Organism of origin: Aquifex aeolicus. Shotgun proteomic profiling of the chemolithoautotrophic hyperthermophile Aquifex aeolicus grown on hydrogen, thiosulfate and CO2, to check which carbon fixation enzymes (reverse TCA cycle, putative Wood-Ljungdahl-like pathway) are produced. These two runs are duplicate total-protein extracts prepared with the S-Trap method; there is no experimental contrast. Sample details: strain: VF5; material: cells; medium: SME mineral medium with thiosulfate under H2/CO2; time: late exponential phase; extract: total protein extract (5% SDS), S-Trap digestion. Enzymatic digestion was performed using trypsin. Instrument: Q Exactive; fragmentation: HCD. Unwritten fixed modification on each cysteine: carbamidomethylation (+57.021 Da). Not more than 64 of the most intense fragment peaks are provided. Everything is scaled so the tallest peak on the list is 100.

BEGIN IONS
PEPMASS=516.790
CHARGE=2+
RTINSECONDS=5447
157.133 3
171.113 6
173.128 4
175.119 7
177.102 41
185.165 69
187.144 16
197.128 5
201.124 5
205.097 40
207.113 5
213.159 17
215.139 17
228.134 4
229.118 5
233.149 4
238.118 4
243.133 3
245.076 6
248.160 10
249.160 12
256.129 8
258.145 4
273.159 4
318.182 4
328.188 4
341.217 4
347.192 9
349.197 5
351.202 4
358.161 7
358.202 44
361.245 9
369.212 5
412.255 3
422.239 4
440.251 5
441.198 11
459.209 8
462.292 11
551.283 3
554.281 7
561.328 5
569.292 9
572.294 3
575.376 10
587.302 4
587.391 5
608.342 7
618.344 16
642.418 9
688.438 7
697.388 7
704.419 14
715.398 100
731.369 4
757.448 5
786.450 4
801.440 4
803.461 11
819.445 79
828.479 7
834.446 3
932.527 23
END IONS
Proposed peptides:
* GFLPGTIAEK 99%
Intensity explained: 40% | Bonds covered: 5 of 9 | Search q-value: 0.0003 | Protein: PhoH-like protein (phoH, O67366) | Position in protein: 186-195 | Measured neutral mass: 1031.565 Da | Cleavage: one end was not made by the enzyme | Order not shown by the fragments: G1-F2, T6-I7, A8-K10
Matched peaks:
mz,ion
347.192,y3
561.328,y5
618.344,y6
715.398,y7
358.202,y7²⁺
828.479,y8
205.097,b2
318.182,b3
258.145,y2-H2O
697.388,y7-H2O
349.197,y7-H2O²⁺
177.102,a2
238.118,int PGT-H2O
256.129,int PGT
369.212,int LPGT
440.251,int PGTIA
569.292,int PGTIAE